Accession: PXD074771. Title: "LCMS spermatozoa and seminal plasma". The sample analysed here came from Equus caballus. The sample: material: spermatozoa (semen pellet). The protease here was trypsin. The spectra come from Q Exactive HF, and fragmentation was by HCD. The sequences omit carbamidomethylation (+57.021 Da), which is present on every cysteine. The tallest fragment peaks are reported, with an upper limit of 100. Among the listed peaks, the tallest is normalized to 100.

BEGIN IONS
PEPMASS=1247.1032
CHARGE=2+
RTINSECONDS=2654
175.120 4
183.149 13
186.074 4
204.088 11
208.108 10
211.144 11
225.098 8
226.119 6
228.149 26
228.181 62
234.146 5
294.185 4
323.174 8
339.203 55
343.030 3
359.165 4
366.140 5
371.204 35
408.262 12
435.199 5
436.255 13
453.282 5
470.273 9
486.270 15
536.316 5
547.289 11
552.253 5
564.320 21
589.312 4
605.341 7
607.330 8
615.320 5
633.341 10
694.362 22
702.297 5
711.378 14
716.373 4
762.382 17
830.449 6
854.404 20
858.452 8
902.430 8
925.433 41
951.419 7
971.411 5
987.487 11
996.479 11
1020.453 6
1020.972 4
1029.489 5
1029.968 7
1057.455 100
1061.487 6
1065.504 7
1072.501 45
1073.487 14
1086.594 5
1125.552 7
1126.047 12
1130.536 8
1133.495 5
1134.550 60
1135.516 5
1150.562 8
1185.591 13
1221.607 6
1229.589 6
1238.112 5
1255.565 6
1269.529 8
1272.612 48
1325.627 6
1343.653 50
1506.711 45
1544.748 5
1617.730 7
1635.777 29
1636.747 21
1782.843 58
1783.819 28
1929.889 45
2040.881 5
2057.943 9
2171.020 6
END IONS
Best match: GPAPLQFFEYASIFACSHVHSK
Assignment confidence: confident
Modifications: only the fixed ones; Elemental formula: C116H165N29O31S; Mass error: -1.1 ppm; Explained intensity: 67%; Bond coverage: 18 of 21; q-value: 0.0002; Source protein: Metalloproteinase inhibitor 2 (A0A3Q2H3B8); Location: 69-90; Taxon: Equus caballus; Measured neutral mass: 2492.192 Da; Residues whose order the peaks leave open: G1-A3, S21-K22
Peak labels:
183.149  internal-PL-CO
208.108  b(3)-H2O
211.144  internal-PL
225.098  internal-SH
226.119  b(3)
234.146  y(2)
323.174  b(4)
339.203  internal-PLQ
371.204  y(3)
408.262  a(5)
436.255  b(5)
470.273  y(4)
486.270  internal-PLQF
536.316  a(6)
547.289  b(6)-NH3
564.320  b(6)
589.312  y(5)-H2O
607.330  y(5)
633.341  internal-PLQFF
694.362  y(6)
711.378  b(7)
762.382  internal-PLQFFE
854.404  y(7)
858.452  b(8)
925.433  y(8)
987.487  b(9)
1020.972  y(17)-NH3++
1029.489  y(17)++
1072.501  y(9)
1125.552  y(19)-H2O++
1126.047  y(19)-NH3++
1130.536  b(20)++
1134.550  y(19)++
1150.562  b(10)
1185.591  y(10)
1221.607  b(11)
1238.112  prec-H2O++
1255.565  y(11)-NH3
1272.612  y(11)
1325.627  y(12)-H2O
1343.653  y(12)
1506.711  y(13)
1617.730  y(14)-H2O
1635.777  y(14)
1782.843  y(15)
1929.889  y(16)
2057.943  y(17)
2171.020  y(18)